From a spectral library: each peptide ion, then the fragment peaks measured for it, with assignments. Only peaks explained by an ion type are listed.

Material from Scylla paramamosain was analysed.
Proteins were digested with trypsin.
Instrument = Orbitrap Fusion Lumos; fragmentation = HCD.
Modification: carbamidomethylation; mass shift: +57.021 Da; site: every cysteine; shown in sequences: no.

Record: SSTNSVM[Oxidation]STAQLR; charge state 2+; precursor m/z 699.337
(158.09, 12) = y1-NH3 | (175.07, 11) = b2 | (175.12, 64) = y1 | (288.20, 17) = y2 | (487.30, 18) = y4
(588.35, 18) = y5 | (675.38, 49) = y6 | (758.41, 100) = y7-CH4SO | (822.41, 29) = y7 | (857.48, 48) = y8-CH4SO
(944.52, 38) = y9-CH4SO | (1058.56, 20) = y10-CH4SO
Posterior probability: 99%